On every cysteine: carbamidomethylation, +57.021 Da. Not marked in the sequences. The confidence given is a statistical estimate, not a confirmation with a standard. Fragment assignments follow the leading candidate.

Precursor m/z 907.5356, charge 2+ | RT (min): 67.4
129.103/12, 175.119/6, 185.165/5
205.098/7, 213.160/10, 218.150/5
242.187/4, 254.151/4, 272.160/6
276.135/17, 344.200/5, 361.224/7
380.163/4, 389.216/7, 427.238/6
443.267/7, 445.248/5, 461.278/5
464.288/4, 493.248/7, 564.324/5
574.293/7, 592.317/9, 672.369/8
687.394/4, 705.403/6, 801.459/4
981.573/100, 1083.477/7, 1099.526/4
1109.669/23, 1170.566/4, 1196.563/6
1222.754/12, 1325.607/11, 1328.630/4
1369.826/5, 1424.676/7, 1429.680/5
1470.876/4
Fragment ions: 175.119 is y1 | 672.369 is y6 | 981.573 is y9 | 1109.669 is y10 | 1222.754 is y11 | 1369.826 is y12 | 1470.876 is y13 | 801.459 is y14++ | 213.160 is b2 | 344.200 is b3 | 445.248 is b4 | 592.317 is b5 | 705.403 is b6 | 427.238 is b4-H2O | 687.394 is b6-H2O | 185.165 is a2 | 564.324 is a5 | 242.187 is internal LK | 380.163 is internal MTF
Putative peptide: VLMTFLKPVLPSLAER - confident, 99%
Modified residues: none
Elemental formula: C85H144N20O21S
Calculated mass: 1813.0536 Da
Cleavages seen: 8 of 15
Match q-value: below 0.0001
Further peaks fit a co-eluting peptide: GITITSAATTAFWSGMAK, 2+, precursor 907.46. Ions: 218.150 is y2 | 272.160 is b3 | 493.248 is y5 | 1099.526 is y10 | 1170.566 is y11 | 1328.630 is y13 | 1429.680 is y14

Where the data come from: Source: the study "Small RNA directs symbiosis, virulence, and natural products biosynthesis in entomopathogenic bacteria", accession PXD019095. Source organism: Photorhabdus laumondii. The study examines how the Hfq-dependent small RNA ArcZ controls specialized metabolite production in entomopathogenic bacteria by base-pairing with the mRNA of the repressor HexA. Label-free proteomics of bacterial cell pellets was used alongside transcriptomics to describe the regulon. enzyme=trypsin. Recorded on Q Exactive.